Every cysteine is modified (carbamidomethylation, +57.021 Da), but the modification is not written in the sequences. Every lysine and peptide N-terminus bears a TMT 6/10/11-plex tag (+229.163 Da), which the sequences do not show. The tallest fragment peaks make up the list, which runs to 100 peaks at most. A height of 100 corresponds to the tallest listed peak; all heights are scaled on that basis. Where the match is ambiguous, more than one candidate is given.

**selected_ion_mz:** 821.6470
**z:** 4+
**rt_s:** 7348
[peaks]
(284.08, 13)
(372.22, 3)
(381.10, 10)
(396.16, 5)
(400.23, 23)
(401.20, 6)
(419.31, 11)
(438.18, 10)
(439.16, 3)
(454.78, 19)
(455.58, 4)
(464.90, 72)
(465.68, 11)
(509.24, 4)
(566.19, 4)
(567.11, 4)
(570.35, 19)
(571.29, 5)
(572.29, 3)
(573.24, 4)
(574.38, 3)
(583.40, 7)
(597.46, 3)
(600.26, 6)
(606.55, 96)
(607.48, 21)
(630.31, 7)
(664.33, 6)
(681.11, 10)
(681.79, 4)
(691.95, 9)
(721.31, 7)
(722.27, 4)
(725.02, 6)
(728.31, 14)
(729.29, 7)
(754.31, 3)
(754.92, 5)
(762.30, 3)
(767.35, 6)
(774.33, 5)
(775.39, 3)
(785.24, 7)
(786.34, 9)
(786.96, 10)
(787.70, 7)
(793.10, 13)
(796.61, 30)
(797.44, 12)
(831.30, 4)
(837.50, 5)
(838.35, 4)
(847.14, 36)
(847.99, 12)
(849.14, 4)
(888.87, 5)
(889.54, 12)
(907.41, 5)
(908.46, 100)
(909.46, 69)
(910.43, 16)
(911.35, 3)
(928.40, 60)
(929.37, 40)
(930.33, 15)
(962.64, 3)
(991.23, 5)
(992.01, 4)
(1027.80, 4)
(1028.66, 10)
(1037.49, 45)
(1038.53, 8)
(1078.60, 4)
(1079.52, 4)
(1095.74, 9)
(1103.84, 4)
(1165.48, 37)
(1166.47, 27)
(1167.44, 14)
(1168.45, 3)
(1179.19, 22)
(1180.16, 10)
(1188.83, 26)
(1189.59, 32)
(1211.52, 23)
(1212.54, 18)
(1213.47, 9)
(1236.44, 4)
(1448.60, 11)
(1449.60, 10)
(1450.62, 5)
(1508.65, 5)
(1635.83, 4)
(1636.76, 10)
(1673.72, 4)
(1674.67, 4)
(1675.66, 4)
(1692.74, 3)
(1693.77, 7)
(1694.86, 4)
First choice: GLP(ox)GPP(ox)GAP(ox)GPQGFQGPPGEPGEPGGSGPM(ox)GPR [50%]; GLP(ox)GPP(ox)GAP(ox)GPQGFQGPPGEPGEPGGSGP(ox)MGPR [10%]; GLP(ox)GPP(ox)GAP(ox)GPQGFQGPPGEPGEPGGSGPMGP(ox)R [10%]
Measured neutral mass: 3282.559 Da
Fragment annotation for the leading candidate: {"b8+": 908.46, "y13++": 606.55, "y10++": 464.90, "b8+ 13C": 909.46, "y10+": 928.40, "b20++": 1037.49, "y10+ 13C": 929.37, "b16++": 847.14, "y17++": 796.61, "y25++": 1188.83, "b2+": 400.23, "y13+": 1211.52, "b4+": 570.35, "b8++": 454.78, "y13+ 13C": 1212.54, "b7++": 419.31, "y6+": 630.31, "b2+ 13C": 401.20, "b7+": 837.50, "y19++": 888.87, "b4+ 13C": 571.29, "y8+": 774.33, "y9+": 831.30, "b15+": 1635.83, "b10+": 1078.60, "y5+": 573.24, "b16+": 1692.74, "a2+": 372.22, "y20++": 962.64}

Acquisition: Organism(s): Mus musculus. Protease: trypsin. The mass spectrometer used was Orbitrap Fusion Lumos, with CID as the fragmentation method. Fragments were measured at unit resolution, so match them within 0.5 m/z.